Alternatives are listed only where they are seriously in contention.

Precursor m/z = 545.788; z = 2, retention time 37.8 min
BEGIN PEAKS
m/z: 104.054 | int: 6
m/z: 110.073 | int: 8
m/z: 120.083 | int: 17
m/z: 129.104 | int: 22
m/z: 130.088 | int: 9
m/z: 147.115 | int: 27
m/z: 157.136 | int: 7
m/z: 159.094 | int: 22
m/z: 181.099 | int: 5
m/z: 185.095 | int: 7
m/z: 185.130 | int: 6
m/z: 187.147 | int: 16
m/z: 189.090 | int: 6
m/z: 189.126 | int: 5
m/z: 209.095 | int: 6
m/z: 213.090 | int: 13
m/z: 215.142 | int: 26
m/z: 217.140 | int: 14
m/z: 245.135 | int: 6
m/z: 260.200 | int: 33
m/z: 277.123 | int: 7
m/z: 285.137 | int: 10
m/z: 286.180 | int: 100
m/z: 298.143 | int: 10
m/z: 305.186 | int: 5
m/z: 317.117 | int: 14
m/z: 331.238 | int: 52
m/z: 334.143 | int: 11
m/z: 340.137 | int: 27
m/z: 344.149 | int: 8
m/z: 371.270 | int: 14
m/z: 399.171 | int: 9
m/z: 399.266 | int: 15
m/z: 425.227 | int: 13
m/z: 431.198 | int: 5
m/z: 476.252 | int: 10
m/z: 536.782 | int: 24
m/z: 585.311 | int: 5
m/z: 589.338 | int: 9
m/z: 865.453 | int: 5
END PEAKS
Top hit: QPFELSGGQK, probability 0.90
Modified residues: none | Molecular formula: C48H75N13O16 | Calculated mass: 1089.5455 Da | Precursor neutral mass: 1089.561 Da
Labelled peaks:
BEGIN PEAKS
m/z: 104.054 | int: 6 | ion: ?
m/z: 110.073 | int: 8 | ion: ?
m/z: 120.083 | int: 17 | ion: imm(F)
m/z: 129.104 | int: 22 | ion: ?
m/z: 130.088 | int: 9 | ion: y1-NH3+
m/z: 147.115 | int: 27 | ion: y1+
m/z: 157.136 | int: 7 | ion: ?
m/z: 159.094 | int: 22 | ion: ?
m/z: 181.099 | int: 5 | ion: ?
m/z: 185.095 | int: 7 | ion: ?
m/z: 185.130 | int: 6 | ion: ?
m/z: 187.147 | int: 16 | ion: ?
m/z: 189.090 | int: 6 | ion: ?
m/z: 189.126 | int: 5 | ion: ?
m/z: 209.095 | int: 6 | ion: b2-NH3+
m/z: 213.090 | int: 13 | ion: ?
m/z: 215.142 | int: 26 | ion: ?
m/z: 217.140 | int: 14 | ion: ?
m/z: 245.135 | int: 6 | ion: ?
m/z: 260.200 | int: 33 | ion: ?
m/z: 277.123 | int: 7 | ion: ?
m/z: 285.137 | int: 10 | ion: ?
m/z: 286.180 | int: 100 | ion: ?
m/z: 298.143 | int: 10 | ion: ?
m/z: 305.186 | int: 5 | ion: ?
m/z: 317.117 | int: 14 | ion: ?
m/z: 331.238 | int: 52 | ion: ?
m/z: 334.143 | int: 11 | ion: ?
m/z: 340.137 | int: 27 | ion: ?
m/z: 344.149 | int: 8 | ion: ?
m/z: 371.270 | int: 14 | ion: ?
m/z: 399.171 | int: 9 | ion: ?
m/z: 399.266 | int: 15 | ion: ?
m/z: 425.227 | int: 13 | ion: ?
m/z: 431.198 | int: 5 | ion: ?
m/z: 476.252 | int: 10 | ion: y5+
m/z: 536.782 | int: 24 | ion: p-H2O++
m/z: 585.311 | int: 5 | ion: ?
m/z: 589.338 | int: 9 | ion: y6+
m/z: 865.453 | int: 5 | ion: y8+
END PEAKS

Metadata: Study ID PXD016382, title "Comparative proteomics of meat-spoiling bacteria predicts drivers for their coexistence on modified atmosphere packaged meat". Experimental condition: material: bacterial cells; medium: meat simulation medium; time: exponential growth phase. The sample was digested using trypsin. Mass spectrometer Q Exactive HF-X, fragmentation HCD.